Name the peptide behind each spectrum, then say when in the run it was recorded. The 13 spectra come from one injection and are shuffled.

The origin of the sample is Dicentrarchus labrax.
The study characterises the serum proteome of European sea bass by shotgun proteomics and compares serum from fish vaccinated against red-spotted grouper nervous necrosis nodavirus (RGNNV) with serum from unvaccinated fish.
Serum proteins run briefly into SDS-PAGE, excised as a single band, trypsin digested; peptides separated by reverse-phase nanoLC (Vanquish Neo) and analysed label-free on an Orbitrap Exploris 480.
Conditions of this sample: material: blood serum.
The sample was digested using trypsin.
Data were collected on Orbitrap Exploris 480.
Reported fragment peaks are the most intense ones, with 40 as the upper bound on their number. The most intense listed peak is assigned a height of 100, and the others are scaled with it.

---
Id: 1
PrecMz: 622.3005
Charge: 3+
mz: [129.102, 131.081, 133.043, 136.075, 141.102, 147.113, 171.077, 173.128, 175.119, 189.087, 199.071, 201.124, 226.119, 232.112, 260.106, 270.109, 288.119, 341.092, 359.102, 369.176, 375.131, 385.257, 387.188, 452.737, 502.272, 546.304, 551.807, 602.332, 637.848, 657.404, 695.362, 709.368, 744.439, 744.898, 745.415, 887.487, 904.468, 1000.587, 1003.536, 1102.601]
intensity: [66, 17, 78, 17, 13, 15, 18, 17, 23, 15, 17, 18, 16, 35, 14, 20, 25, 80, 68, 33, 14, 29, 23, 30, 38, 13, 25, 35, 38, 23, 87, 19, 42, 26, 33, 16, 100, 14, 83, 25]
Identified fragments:
133.043,imm C(cam)
173.128,TV-28 internal
175.119,y1
189.087,a2
199.071,b2-18
201.124,TV internal
232.112,C(+57.02)V-28 internal
260.106,C(+57.02)V internal
270.109,DAT-18 internal
288.119,DAT internal
359.102,b3-18
375.131,C(+57.02)VD internal
385.257,y3
387.188,VDAT internal
452.737,y8^2
502.272,y9^2
551.807,y10^2
602.332,y11^2
637.848,y12^2
657.404,y6
695.362,y13^2
744.439,y7
744.898,y14^2
904.468,y8
1003.536,y9
1102.601,y10
Rank 1: ESC(+57.02)VDATVVC(+57.02)SGSKPIR
Assignment confidence: very strong
Other possibilities: none
Eluted at 33.0 min

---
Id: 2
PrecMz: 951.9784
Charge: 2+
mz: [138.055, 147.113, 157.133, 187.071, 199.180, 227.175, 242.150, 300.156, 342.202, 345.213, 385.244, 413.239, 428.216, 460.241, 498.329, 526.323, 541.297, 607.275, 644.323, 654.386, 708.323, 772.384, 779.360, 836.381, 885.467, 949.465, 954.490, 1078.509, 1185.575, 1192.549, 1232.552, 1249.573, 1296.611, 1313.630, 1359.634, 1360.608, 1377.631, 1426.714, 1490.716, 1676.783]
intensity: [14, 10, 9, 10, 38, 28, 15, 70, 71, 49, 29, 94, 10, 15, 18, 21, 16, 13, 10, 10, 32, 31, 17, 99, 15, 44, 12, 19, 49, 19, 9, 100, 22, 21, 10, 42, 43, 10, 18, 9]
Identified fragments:
147.113,y1
187.071,DA internal
199.180,a2
227.175,b2
242.150,LQ internal
300.156,LDA internal
342.202,b3
345.213,y3
385.244,a4
413.239,b4
428.216,DALQ internal
460.241,y4
498.329,a5
526.323,b5
607.275,y5
644.323,y6-64
654.386,b6
708.323,y6
772.384,y8-64
779.360,y7
836.381,y8
885.467,y9-64
949.465,y9
954.490,b9
1078.509,y10
1185.575,y12-64
1192.549,y11
1232.552,y12-17
1249.573,y12
1313.630,y13-64
1360.608,y13-17
1377.631,y13
1426.714,y14-64
1490.716,y14
1676.783,y16
Rank 1: ILDALQGNEIGATM(+15.99)DPTK
Assignment confidence: very strong
Other possibilities: none
Eluted at 61.9 min

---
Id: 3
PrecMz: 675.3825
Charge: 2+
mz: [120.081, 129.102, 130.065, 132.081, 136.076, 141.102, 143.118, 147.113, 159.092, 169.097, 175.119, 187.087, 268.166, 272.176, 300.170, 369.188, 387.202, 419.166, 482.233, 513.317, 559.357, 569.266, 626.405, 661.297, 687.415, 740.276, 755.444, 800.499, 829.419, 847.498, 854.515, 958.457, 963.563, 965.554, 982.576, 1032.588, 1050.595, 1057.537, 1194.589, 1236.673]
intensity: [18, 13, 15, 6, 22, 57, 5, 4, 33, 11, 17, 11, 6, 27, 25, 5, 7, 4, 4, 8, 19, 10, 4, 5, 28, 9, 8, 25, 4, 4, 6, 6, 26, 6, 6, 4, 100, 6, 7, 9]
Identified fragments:
136.076,imm Y
159.092,imm W
175.119,y1
272.176,a2
300.170,b2
369.188,b3-18
387.202,b3
559.357,y5
687.415,y6
800.499,y7
963.563,y8
1032.588,y9-18
1050.595,y9
1236.673,y10
Rank 1: IWSYLQGTLLR
Assignment confidence: very strong
Other possibilities: none
Further peaks fit a co-eluting peptide: HNDMNQWLQVELPQIR [z=3] - y4 513.317, b6 740.276, y6 755.444, y7 854.515
Eluted at 82.5 min

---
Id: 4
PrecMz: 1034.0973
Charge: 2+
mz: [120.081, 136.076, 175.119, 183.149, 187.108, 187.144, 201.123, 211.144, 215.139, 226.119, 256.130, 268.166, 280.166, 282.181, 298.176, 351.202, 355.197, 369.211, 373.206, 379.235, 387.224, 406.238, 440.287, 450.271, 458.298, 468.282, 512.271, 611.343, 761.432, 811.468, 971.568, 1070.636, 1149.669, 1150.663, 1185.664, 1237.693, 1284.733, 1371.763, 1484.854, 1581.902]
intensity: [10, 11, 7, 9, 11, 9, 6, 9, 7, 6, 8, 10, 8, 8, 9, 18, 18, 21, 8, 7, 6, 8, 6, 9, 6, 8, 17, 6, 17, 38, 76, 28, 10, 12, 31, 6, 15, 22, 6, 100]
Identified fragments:
136.076,imm Y
175.119,y1
183.149,LP-28 internal
187.108,b2
201.123,SL internal
211.144,LP internal
268.166,b3-18
280.166,SLP-18 internal
298.176,SLP internal
355.197,b4-18
373.206,b4
387.224,SVSL internal
468.282,b5-18
512.271,PLSVD internal
611.343,PLSVDV internal
761.432,y6
971.568,y8
1070.636,y9
1185.664,y10
1284.733,y11
1371.763,y12
1484.854,y13
1581.902,y14
Rank 1: VSVSLPLSVDVPLPYQVVR
Assignment confidence: very strong
Other possibilities: none
Eluted at 98.9 min

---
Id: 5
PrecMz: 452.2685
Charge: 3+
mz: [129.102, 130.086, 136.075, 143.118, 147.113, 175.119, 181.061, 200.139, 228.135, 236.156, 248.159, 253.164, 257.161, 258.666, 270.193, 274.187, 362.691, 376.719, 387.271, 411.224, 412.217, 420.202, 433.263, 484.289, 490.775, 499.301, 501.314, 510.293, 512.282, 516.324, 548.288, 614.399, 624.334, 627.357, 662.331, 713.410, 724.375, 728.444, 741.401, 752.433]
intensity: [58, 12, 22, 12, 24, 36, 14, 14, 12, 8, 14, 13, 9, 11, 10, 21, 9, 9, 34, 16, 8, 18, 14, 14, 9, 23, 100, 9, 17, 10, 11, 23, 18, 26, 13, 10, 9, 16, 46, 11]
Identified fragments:
175.119,y1
200.139,NI-28 internal
228.135,NI internal
253.164,b2-17
257.161,y2-17
270.193,b2
274.187,y2
362.691,b6-17^2
387.271,y3
484.289,y4-17
499.301,b4
501.314,y4
614.399,y5
627.357,b5
713.410,a6
724.375,b6-17
728.444,y6
741.401,b6
Rank 1: IRTQQNINIVR
Assignment confidence: very strong
Other possibilities: none
Further peaks fit a co-eluting peptide: NM(+15.99)DDIKNVYTK [z=3] - y1 147.113, y2 248.159, y3 411.224, y4 510.293, y5 624.334, y6 752.433
Eluted at 27.0 min

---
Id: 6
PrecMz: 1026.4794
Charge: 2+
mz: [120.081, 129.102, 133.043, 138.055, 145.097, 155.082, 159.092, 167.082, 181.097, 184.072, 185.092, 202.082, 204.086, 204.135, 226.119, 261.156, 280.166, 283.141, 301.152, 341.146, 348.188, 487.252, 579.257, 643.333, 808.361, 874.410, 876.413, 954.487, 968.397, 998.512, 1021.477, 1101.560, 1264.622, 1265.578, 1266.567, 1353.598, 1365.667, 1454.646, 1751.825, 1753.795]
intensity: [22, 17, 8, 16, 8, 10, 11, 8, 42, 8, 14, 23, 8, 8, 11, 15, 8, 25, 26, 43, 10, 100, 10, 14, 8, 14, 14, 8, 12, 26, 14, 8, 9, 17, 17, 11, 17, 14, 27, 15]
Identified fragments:
120.081,imm F
129.102,y1-18
133.043,imm C(cam)
167.082,PS-18 internal
184.072,b2-18
185.092,PS internal
202.082,b2
204.135,y2
261.156,y3
283.141,b3-18
301.152,b3
341.146,PEGG internal
487.252,y5
643.333,y7
874.410,y9
876.413,y17^2
1021.477,y10
1266.567,y12
1353.598,y13
1454.646,y14
1751.825,y17
Rank 1: NSVPSLTSNMFC(+57.02)AGVPEGGK
Assignment confidence: very strong
Other possibilities: none
Eluted at 71.5 min

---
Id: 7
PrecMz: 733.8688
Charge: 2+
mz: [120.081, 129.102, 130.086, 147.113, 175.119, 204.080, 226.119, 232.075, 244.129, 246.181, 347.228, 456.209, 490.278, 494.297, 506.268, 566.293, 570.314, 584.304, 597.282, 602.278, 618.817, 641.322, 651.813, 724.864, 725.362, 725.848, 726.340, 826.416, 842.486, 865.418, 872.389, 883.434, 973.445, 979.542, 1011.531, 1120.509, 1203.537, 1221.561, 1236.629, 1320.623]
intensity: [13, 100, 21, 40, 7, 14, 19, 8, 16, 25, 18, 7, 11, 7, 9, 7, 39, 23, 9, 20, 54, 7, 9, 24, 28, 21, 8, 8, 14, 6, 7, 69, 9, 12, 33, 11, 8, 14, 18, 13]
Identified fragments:
120.081,imm F
129.102,y1-18
130.086,y1-17
147.113,y1
204.080,C(+57.02)A-28 internal
232.075,C(+57.02)A internal
244.129,DK internal
246.181,y2
347.228,y3
456.209,b4
494.297,y4
506.268,y9^2
566.293,b5-18
570.314,y10^2
584.304,b5
602.278,b11-18^2
641.322,b6
651.813,b12-18^2
724.864,precursor-18^2
725.362,precursor-17^2
826.416,y7
865.418,y8-18
872.389,b8
883.434,y8
973.445,b9
1011.531,y9
1120.509,b10
1203.537,b11-18
1221.561,b11
1236.629,y11-18
1320.623,b12
Rank 1: (-17.03)-QTDKKGC(+57.02)ATFTVK
Assignment confidence: very strong
Other possibilities: none
Eluted at 23.7 min

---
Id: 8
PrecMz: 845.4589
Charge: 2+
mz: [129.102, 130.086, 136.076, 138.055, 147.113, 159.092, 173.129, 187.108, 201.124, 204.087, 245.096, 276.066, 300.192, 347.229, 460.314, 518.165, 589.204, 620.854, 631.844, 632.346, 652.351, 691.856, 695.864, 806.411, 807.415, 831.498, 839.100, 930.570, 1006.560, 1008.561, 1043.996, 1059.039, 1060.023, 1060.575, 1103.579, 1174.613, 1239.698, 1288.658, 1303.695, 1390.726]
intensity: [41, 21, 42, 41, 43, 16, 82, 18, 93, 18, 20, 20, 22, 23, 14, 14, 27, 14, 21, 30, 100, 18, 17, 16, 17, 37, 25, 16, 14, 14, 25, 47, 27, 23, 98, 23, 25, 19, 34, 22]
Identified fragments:
129.102,y1-18
130.086,y1-17
147.113,y1
173.129,a2
187.108,VS internal
201.124,b2
245.096,PM(+15.99) internal
300.192,b3
347.229,y3
460.314,y4
652.351,y12^2
695.864,y13^2
831.498,y8
930.570,y9
1239.698,y12-64
1303.695,y12
1390.726,y13
Rank 1: TVVSPM(+15.99)EVTNGVITVK
Assignment confidence: very strong
Other possibilities: none
Eluted at 59.8 min

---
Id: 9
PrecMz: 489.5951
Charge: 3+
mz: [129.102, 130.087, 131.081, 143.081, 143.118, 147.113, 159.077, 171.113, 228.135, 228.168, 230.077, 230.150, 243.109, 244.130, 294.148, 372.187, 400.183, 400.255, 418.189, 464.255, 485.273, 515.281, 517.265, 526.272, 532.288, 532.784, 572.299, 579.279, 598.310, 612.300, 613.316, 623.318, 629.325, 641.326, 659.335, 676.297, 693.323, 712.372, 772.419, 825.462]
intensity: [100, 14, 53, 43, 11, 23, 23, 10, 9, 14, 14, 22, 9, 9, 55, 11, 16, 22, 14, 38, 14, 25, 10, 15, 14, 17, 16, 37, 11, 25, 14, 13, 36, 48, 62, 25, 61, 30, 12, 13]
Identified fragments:
129.102,y1-18
130.087,y1-17
131.081,a2
147.113,y1
159.077,b2
372.187,y3-17
526.272,y4
532.288,y9-18^2
598.310,y10^2
712.372,y6
825.462,y7
Rank 1: SALNQQISVHNQK
Assignment confidence: very strong
Other possibilities: none
Eluted at 22.8 min

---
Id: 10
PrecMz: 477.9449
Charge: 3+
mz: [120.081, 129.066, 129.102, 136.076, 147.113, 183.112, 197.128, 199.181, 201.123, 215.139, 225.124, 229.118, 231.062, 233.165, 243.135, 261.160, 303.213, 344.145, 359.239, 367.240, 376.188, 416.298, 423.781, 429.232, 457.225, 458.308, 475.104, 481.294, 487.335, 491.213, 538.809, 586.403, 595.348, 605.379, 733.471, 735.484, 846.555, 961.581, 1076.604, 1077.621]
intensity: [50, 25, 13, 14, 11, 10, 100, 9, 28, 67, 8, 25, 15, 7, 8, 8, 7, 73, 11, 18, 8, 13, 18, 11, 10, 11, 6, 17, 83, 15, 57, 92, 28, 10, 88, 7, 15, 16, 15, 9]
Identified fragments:
120.081,imm F
129.102,y1-18
147.113,y1
201.123,LD-28 internal
215.139,a2
225.124,b2-18
229.118,LD internal
231.062,DD internal
233.165,LF-28 internal
243.135,b2
261.160,LF internal
303.213,y2
344.145,LDD internal
367.240,y6^2
376.188,DLF internal
416.298,y3
423.781,y7^2
457.225,ILDD internal
481.294,y8^2
487.335,y4
491.213,DDLF internal
538.809,y9^2
586.403,y5
595.348,y10^2
733.471,y6
846.555,y7
961.581,y8
1076.604,y9
Rank 1: EILDDLFVALRK
Assignment confidence: very strong
Other possibilities: none
Eluted at 90.2 min

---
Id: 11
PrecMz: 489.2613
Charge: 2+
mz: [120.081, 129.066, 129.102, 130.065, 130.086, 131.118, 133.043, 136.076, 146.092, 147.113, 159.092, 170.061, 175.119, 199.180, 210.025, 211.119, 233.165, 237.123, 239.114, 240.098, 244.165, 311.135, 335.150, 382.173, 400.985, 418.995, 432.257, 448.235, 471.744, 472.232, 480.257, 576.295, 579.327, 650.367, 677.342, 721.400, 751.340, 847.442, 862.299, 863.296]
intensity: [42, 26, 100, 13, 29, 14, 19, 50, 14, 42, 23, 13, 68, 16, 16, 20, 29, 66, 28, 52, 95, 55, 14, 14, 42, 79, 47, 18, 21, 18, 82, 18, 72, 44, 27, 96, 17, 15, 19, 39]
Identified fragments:
120.081,imm F
175.119,y1
239.114,b2-18
240.098,b2-17
311.135,b3-17
382.173,b4-17
432.257,y4
480.257,precursor-18^2
579.327,y5
650.367,y6
721.400,y7
Rank 1: QQAAFSVAR
Assignment confidence: very strong
Other possibilities: none
Eluted at 28.7 min

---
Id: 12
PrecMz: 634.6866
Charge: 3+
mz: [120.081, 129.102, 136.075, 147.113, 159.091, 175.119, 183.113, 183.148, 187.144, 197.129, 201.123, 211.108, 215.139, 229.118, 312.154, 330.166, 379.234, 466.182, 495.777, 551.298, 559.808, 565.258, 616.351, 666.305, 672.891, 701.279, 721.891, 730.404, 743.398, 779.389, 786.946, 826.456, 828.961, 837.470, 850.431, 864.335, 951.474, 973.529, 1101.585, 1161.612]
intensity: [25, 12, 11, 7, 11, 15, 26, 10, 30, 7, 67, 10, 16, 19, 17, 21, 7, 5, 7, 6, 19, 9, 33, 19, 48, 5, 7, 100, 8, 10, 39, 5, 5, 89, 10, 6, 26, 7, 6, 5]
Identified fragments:
120.081,imm F
175.119,y1
187.144,TL-28 internal
197.129,TL-18 internal
201.123,a2
211.108,b2-18
215.139,TL internal
229.118,b2
312.154,b3-18
330.166,b3
495.777,y8^2
551.298,y9-17^2
559.808,y9^2
616.351,y10^2
672.891,y11^2
721.891,y12-17^2
730.404,y12^2
786.946,y13^2
826.456,y7-17
828.961,y14-17^2
837.470,y14^2
973.529,y8-17
1101.585,y9-17
Rank 1: EVTLDLLQFENVAVRR
Assignment confidence: very strong
Other possibilities: none
Eluted at 84.4 min

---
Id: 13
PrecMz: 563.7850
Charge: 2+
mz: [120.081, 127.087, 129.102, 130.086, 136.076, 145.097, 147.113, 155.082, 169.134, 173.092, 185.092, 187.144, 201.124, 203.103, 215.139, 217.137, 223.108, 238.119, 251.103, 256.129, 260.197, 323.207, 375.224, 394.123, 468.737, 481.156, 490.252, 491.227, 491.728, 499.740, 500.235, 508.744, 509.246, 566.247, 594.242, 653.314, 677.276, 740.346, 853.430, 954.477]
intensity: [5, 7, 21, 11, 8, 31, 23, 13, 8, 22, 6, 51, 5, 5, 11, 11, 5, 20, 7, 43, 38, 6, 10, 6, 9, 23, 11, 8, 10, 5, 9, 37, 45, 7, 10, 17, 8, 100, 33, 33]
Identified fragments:
129.102,y1-18
130.086,y1-17
136.076,imm Y
145.097,a2
147.113,y1
155.082,b2-18
173.092,b2
185.092,TT-18 internal
187.144,TI-28 internal
201.124,IS internal
203.103,TT internal
215.139,TI internal
223.108,SY-28 internal
251.103,SY internal
256.129,b3-18
260.197,y2
375.224,y3
394.123,YDD internal
468.737,y8-18^2
481.156,SYDD internal
490.252,y4
653.314,y5
740.346,y6
853.430,y7
954.477,y8
Rank 1: ATTISYDDIK
Assignment confidence: very strong
Other possibilities: none
Eluted at 39.7 min